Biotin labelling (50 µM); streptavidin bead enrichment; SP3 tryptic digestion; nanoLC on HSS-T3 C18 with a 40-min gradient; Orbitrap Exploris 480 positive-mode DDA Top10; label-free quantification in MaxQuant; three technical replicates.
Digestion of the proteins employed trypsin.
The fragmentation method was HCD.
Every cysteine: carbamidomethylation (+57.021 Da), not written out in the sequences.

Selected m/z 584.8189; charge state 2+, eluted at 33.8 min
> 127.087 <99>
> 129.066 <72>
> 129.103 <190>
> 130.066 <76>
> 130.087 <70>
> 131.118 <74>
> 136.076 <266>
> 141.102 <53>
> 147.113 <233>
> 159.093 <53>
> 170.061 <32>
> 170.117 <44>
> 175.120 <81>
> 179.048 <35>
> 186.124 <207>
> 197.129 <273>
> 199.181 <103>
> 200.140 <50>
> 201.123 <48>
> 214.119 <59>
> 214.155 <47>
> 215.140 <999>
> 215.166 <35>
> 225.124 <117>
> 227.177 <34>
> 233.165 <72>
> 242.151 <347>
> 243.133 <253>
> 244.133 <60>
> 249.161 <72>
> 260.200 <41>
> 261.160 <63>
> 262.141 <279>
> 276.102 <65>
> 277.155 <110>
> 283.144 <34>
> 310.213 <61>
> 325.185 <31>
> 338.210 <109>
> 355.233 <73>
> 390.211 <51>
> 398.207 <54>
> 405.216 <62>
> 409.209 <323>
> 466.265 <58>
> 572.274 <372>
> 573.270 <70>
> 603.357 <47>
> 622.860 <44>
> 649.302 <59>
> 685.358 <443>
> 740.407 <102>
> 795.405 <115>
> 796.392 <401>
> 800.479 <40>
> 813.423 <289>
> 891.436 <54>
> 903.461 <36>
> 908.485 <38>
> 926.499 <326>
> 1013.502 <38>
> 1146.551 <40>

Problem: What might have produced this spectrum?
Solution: EIIQLYFDK
Conf.: 99%

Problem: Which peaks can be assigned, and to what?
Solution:
147.113 → y1
262.141 → y2
409.209 → y3
572.274 → y4
685.358 → y5
813.423 → y6
926.499 → y7
243.133 → b2
129.103 → y1-18
130.087 → y1-17
244.133 → y2-18
795.405 → y6-18
796.392 → y6-17
398.207 → y6-18^2+
908.485 → y7-18
225.124 → b2-18
338.210 → b3-18
466.265 → b4-18
215.140 → a2
199.181 → II-28 internal
214.155 → IQ-28 internal
227.177 → II internal
242.151 → IQ internal
249.161 → LY-28 internal
277.155 → LY internal
355.233 → IIQ internal
405.216 → QLY internal
136.076 → Imm-Y

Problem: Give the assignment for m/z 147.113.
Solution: The ion y1 gives the peak at m/z 147.113; it corresponds to the last residue (K), charge 1+.

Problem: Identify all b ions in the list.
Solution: b2.